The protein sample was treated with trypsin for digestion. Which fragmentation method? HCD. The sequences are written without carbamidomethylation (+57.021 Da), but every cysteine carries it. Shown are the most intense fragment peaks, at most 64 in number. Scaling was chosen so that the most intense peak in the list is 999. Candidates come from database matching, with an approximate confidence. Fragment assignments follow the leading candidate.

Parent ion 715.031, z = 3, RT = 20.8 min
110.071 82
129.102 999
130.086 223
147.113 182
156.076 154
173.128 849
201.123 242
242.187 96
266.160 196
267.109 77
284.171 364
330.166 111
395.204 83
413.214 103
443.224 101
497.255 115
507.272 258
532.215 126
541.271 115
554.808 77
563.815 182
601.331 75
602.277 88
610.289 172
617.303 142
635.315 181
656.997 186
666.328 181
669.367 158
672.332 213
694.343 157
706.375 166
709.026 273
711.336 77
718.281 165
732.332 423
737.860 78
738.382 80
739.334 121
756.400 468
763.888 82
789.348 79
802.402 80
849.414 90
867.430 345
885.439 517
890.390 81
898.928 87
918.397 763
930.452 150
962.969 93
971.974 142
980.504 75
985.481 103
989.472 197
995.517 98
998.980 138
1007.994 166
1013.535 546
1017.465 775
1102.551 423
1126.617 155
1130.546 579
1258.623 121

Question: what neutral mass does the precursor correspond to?
2142.071 Da, from (m/z − 1.00728) × 3.

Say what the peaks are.
147.11 (y1), 284.17 (y2), 413.21 (y3), 541.27 (y4), 669.37 (y5), 756.40 (y6), 885.44 (y7), 443.22 (y7^2+), 1013.54 (y8), 507.27 (y8^2+), 1126.62 (y9), 563.82 (y9^2+), 706.38 (y12^2+), 763.89 (y13^2+), 971.97 (y16^2+), 201.12 (b2), 330.17 (b3), 617.30 (b5), 732.33 (b6), 789.35 (b7), 918.40 (b8), 1017.47 (b9), 1130.55 (b10), 694.34 (b12^2+), 737.86 (b13^2+), 930.45 (b16^2+), 998.98 (b17^2+), 129.10 (y1-18), 130.09 (y1-17), 266.16 (y2-18), 395.20 (y3-18), 738.38 (y6-18), 867.43 (y7-18), 995.52 (y8-18), 554.81 (y9-18^2+), 962.97 (y16-18^2+), 173.13 (a2), 989.47 (a9), 1102.55 (a10), 709.03 (precursor-18^3+), 242.19 (int(IK)), 267.11 (int(EH)), 532.22 (int(EMRD)), 110.07 (imm. H)

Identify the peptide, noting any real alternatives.
TVEMRDGEVIKESKQEHK
Chance of being right: 99%

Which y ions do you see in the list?
y1, y2, y3, y4, y5, y6, y7, y8, y9, y12, y13 and y16.

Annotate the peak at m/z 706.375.
Ion y12^2+ is the peak at m/z 706.375: the last 12 residues (GEVIKESKQEHK), charge 2+.